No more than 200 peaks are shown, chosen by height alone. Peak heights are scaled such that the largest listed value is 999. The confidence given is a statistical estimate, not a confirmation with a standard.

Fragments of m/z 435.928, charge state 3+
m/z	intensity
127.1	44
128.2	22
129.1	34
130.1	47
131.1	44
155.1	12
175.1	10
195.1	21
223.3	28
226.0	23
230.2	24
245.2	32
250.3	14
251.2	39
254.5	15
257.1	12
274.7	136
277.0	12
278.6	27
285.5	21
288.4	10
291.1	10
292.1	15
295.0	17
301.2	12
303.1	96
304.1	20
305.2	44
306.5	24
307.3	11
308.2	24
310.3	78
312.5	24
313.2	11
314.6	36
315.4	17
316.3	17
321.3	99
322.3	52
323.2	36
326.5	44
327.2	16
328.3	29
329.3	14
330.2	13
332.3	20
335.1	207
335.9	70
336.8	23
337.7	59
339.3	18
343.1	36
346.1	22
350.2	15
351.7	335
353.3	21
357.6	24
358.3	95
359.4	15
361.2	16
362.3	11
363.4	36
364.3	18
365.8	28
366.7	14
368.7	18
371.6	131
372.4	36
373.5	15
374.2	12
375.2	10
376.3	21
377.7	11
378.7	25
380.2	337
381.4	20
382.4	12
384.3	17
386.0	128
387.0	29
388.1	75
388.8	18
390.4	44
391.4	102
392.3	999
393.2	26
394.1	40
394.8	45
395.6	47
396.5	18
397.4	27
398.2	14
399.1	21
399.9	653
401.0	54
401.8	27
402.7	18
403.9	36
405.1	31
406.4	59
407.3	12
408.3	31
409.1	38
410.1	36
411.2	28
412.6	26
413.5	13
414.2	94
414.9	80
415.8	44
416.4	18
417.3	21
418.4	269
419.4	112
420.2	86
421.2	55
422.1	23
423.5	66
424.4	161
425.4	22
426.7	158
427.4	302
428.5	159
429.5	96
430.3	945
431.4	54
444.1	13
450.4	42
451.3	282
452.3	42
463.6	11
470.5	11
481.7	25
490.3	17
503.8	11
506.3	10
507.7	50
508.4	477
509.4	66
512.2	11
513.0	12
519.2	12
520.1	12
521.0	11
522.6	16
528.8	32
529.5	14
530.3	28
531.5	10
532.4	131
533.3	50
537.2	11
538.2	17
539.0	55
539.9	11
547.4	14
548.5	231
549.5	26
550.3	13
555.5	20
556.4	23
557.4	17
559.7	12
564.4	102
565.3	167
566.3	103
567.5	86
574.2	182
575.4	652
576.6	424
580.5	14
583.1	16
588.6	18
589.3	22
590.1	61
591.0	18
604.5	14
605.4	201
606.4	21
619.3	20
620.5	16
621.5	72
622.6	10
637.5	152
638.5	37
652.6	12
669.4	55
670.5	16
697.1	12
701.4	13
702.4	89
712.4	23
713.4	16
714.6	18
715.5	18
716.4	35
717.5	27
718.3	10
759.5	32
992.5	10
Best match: [+304.2071]-DSPPPGK[+304.2071], probability 98%
Modifications: a TMTpro tag on the N-terminus and a TMTpro tag on K7
Calculated monoisotopic mass: 1304.7585 Da
Explained intensity: 29%
Bond coverage: 4 of 6
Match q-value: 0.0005
Observed mass: 1304.762 Da
Ion assignments:
  451.3 y1 +K[+304.2071]
  508.4 y2 +G
  605.4 y3 +P
  702.4 y4 +P
  399.9 b5^2
  392.3 a1
  303.1 y3^2 or b3^2
  430.3 parent-H2O^3
  452.3 y1+i
  509.4 y2+i
  606.4 y3+i

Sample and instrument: Sample origin: Homo sapiens. Experimental condition: strain: HEK293A; material: cells; extract: streptavidin pulldown of biotinylated proteins; multiplexed conditions: Galphaq(Q209L)-TurboID, Galphaq(wild type)-TurboID, TurboID-CaaX control. Protease: trypsin. Fragment spectra were generated by CID and measured on Orbitrap Fusion. Low-resolution MS/MS; allow 0.5 m/z on fragment masses.